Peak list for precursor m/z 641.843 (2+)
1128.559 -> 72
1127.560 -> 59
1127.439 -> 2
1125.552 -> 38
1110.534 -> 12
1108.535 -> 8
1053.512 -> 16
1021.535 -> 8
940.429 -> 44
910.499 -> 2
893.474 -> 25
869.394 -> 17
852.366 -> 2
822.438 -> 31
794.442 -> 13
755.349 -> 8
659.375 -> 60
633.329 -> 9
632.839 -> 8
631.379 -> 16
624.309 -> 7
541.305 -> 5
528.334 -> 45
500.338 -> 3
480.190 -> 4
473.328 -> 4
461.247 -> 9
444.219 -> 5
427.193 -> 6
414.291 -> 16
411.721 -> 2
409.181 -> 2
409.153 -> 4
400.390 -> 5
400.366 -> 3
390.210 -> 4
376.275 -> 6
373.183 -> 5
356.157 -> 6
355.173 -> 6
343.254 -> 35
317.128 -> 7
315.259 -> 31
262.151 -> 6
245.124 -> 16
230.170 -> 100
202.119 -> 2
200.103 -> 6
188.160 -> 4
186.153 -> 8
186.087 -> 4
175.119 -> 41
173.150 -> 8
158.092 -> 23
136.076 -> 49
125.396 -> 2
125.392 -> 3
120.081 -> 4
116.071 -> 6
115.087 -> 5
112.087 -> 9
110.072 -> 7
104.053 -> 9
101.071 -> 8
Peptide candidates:
1) [+229.1629]-LANMYAQSR: 0.99
Monoisotopic mass: 1281.6702 Da; Explained intensity: 69%; Cleavages seen: 8 of 8; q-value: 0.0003; Stretches of unproven order: none
Fragment matches:
175.119 → y1
262.151 → y2
390.210 → y3
461.247 → y4
624.309 → y5
755.349 → y6
869.394 → y7
940.429 → y8
343.254 → b1
414.291 → b2
528.334 → b3
659.375 → b4
822.438 → b5
893.474 → b6
1021.535 → b7
158.092 → y1-NH3
245.124 → y2-NH3
373.183 → y3-NH3
444.219 → y4-NH3
852.366 → y7-NH3
315.259 → a1
500.338 → a3
631.379 → a4
794.442 → a5
632.839 → p-H2O^2
633.329 → p-NH3^2
186.087 → internal-AN
200.103 → internal-AQ
317.128 → internal-ANM
409.153 → internal-NMY
480.190 → internal-ANMY
101.071 → immonium Q
104.053 → immonium M
112.087 → immonium R-NH3
136.076 → immonium Y
230.170 → whole tag

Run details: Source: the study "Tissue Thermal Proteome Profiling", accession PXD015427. The sample was obtained from Rattus norvegicus. Enzymatic digestion was performed using trypsin. Fragment spectra were generated by HCD and measured on Q Exactive.